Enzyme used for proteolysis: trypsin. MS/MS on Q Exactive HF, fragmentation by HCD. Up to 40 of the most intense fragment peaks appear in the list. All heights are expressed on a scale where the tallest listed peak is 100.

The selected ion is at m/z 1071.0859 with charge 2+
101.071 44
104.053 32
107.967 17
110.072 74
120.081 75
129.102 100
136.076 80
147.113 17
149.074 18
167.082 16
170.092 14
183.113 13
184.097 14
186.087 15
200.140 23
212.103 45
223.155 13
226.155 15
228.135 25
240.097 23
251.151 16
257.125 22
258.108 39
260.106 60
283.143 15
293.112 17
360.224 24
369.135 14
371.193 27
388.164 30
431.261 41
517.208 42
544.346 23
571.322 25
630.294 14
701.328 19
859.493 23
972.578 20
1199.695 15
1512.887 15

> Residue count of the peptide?
18 residues.

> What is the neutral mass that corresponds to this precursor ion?
With 1.00728 as the proton mass, (m/z − 1.00728) × 2 = 2140.157 Da.

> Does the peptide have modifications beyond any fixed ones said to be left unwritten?
Yes, the following: succinylation on K13.

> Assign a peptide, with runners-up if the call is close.
MQQEIALQQVLSK(succ)IANVK
Estimated confidence: 99%

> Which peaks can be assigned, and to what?
101.071: Imm-Q
104.053: Imm-M
129.102: y1-H2O
147.113: y1
260.106: b2
360.224: y3
371.193: QEI internal
388.164: b3
431.261: y4
517.208: b4
544.346: y5
630.294: b5
701.328: b6
859.493: y7
972.578: y8
1199.695: y10

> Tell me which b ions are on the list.
b2, b3, b4, b5 and b6.

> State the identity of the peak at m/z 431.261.
m/z 431.261 represents y4, namely the last 4 residues (ANVK), charge 1+.

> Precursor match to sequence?
We calculate m/z 1071.0854, so the error is +0.5 ppm.

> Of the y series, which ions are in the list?
y1, y3, y4, y5, y7, y8 and y10.